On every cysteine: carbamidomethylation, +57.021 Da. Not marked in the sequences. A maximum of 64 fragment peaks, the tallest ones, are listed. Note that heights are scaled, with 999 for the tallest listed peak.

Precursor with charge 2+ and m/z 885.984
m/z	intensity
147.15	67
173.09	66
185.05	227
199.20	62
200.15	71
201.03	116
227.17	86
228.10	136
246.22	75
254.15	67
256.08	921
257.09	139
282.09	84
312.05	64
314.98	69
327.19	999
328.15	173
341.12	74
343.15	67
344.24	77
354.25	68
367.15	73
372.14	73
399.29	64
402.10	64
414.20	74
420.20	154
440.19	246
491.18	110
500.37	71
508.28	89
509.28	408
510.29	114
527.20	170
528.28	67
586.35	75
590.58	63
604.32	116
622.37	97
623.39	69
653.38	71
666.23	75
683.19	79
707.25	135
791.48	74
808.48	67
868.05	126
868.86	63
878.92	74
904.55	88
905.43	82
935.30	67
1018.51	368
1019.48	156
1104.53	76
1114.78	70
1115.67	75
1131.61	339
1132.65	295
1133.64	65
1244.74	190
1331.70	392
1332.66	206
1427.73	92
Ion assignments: {"y1": 147.15, "b2": 185.05, "a3 or y2-H2O": 228.10, "y2": 246.22, "b3": 256.08, "b4": 327.19, "y4-H2O": 402.10, "y4": 420.20, "b5": 440.19, "y5": 491.18, "b6-H2O": 509.28, "b6-H2O M+1": 510.29, "b6": 527.20, "b6 M+1": 528.28, "y6-H2O": 586.35, "y6": 604.32, "b7-H2O": 622.37, "y13^2": 666.23, "y9": 904.55, "y10": 1018.51, "y10 M+1": 1019.48, "y11": 1131.61, "y11 M+1": 1132.65, "y12": 1244.74, "y13": 1331.70, "y13 M+1": 1332.66, "y14-NH3": 1427.73}
Putative peptide: (+42.01)-AAAALSLLNNGELASSVK (0.99)
Modifications: acetylation on the N-terminus; Elemental formula: C76H131N21O27; Calculated mass: 1769.9523 Da; Share of listed intensity explained: 68%; Protein: Pyrophosphate--fructose 6-phosphate 1-phosphotransferase subunit beta (PFP-BETA, A0A3Q7F639); Protein positions: 2-19; Organism: Solanum lycopersicum; Observed mass: 1769.953 Da; Residues whose order the peaks leave open: A1-A2, N10-E12

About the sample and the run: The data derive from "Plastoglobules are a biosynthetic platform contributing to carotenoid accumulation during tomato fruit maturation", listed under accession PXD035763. Taxon: Solanum lycopersicum. Enzyme: trypsin. Instrument | Orbitrap Exploris 480. Fragments were measured at unit resolution, so match them within 0.5 m/z.